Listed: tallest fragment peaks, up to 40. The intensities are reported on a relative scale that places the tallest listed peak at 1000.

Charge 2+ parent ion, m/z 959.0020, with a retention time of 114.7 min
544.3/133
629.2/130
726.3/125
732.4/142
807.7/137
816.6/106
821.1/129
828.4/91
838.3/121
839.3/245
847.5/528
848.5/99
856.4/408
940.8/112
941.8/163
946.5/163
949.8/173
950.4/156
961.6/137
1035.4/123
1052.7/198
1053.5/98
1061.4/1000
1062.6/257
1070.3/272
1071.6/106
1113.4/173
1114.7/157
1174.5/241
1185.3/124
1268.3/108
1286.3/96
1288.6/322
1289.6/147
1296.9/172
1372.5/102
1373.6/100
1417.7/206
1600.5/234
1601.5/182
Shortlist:
  VWTLENIDVDTSNIGLK (99%)
Modifications: none
Molecular formula: C85H137N21O29
Error: +0.2 ppm
Backbone bonds with an ion: 10 of 16
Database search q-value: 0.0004
Assignments: 544.3: y5+, 732.4: y7+, 847.5: y8+, 946.5: y9+, 1061.4: y10+, 1174.5: y11+, 1288.6: y12+, 1417.7: y13+, 816.6: y15++, 629.2: b5+, 856.4: b7+, 1070.3: b9+, 1600.5: b14+, 726.3: b6-NH3+, 838.3: b7-H2O+, 839.3: b7-NH3+, 1053.5: b9-NH3+, 828.4: a7+, 949.8: precursor-H2O++, 848.5: y8+ 13C, 1062.6: y10+ 13C, 1289.6: y12+ 13C, 1601.5: b14+ 13C

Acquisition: Material from Eubacterium maltosivorans was analysed. The sample: material: cells; time: late exponential phase. Cleaved with trypsin. Instrument and fragmentation method: LTQ Orbitrap, CID. Fragment m/z values are accurate only to about 0.5.